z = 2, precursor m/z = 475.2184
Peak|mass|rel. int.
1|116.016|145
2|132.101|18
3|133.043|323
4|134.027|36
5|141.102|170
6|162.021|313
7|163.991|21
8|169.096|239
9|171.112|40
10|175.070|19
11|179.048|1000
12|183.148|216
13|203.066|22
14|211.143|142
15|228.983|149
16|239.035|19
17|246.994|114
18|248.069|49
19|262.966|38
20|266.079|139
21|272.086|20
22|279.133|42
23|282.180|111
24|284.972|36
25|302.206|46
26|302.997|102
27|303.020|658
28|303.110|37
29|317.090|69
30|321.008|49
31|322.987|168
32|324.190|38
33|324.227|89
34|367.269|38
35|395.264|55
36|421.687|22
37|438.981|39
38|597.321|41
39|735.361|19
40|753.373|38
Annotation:
mz,ion
179.048,y1 +C(cam)
266.079,y2 +S
169.096,b2 +AP
282.180,b3 +I
395.264,b4 +L
597.321,b6 +SD
248.069,y2-H2O
753.373,b8-H2O
141.102,a2
367.269,a4
324.227,internal PIL
133.043,immonium C(cam)
Putative IDs:
* APILSDSSC(cam) 99%
PTMs: carbamidomethylation on C9
Theoretical neutral mass: 948.4222 Da
Error: -0.0 ppm
Matched intensity: 47%
Backbone bonds with an ion: 6 of 8
Protein: Serine protease 1 (PRSS1, P00760)
Position in protein: 163-171
Protein's organism: Bos taurus
Stretches of unproven order: A1-P2, S5-D6

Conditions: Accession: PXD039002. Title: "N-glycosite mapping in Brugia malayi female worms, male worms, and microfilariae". The biological source of the sample is Brugia malayi. enzyme=trypsin. Tandem mass spectra were obtained on Q Exactive by means of HCD fragmentation.